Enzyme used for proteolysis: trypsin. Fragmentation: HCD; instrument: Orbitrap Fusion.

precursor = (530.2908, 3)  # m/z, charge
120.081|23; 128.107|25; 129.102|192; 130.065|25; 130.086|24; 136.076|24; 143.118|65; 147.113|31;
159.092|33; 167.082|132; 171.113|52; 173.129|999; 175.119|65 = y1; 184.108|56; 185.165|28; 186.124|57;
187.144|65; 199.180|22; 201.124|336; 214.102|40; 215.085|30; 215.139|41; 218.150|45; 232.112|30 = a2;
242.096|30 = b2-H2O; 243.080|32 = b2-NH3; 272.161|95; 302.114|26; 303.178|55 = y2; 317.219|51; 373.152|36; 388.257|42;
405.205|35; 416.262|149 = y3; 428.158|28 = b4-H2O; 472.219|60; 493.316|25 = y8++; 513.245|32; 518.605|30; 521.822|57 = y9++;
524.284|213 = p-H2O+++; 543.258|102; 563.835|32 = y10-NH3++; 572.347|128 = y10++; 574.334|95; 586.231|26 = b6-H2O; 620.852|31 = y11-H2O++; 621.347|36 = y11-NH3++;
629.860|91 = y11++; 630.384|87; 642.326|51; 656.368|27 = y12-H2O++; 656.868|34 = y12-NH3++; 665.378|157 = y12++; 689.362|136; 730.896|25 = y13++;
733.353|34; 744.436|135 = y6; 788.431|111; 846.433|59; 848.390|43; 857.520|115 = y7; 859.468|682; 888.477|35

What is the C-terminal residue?
The residue is arginine (R).

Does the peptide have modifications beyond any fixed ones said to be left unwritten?
No modifications to list.

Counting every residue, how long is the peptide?
14 residues.

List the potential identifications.
QMADTGKLNTLLQR
Certainty: fairly confident, 90%

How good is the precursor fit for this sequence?
Referenced to the computed m/z of 530.2874, the error is +6.5 ppm.

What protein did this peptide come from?
Heterogeneous nuclear ribonucleoprotein U (HNRNPU, Q00839), residues 545 to 558.

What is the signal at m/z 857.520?
For m/z 857.520, the assignment is y7: the last 7 residues (LNTLLQR), charge 1+.